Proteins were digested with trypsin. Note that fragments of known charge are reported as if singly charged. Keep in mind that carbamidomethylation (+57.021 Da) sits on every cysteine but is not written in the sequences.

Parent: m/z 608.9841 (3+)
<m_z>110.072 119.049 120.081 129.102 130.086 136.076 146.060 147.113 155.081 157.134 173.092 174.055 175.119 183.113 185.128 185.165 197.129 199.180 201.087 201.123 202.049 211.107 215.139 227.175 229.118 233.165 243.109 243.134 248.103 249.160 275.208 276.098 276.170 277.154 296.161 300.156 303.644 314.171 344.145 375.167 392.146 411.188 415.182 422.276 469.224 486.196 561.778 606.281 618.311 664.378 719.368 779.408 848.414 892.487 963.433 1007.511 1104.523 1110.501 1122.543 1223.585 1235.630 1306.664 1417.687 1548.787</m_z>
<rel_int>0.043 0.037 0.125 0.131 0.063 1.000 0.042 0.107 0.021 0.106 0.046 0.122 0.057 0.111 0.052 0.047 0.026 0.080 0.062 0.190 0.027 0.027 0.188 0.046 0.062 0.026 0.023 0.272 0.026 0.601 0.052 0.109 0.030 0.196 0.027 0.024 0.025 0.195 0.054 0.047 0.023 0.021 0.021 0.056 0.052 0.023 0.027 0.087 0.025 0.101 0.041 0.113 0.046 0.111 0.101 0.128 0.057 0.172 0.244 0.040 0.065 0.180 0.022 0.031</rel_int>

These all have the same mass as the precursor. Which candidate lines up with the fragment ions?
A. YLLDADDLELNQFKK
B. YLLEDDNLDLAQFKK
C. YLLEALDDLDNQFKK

C, peptide YLLEALDDLDNQFKK.

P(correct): 0.99
Assignments: Imm-F = 120.081; y1-H2O = 129.102; y1-NH3 = 130.086; Imm-Y = 136.076; y1 = 147.113; internal AL-CO = 157.134; internal EA-CO = 173.092; internal AL = 185.128; internal LL-CO = 199.180; internal EA = 201.087; internal LD-CO = 201.123; internal LE-CO = 215.139; internal LL = 227.175; internal LD = 229.118; internal NQ = 243.109; internal LE = 243.134; a2 = 249.160; y2 = 275.208; internal FK = 276.170; b2 = 277.154; internal LEA-H2O = 296.161; internal ALD = 300.156; internal LEA = 314.171; internal LDD = 344.145; internal ALDD = 415.182; y3 = 422.276; y9++ = 561.778; y10++ = 618.311; y5 = 664.378; y6 = 779.408; y7 = 892.487; y8 = 1007.511; y9-H2O = 1104.523; y9 = 1122.543; y10 = 1235.630; y11 = 1306.664; y12-H2O = 1417.687; y13 = 1548.787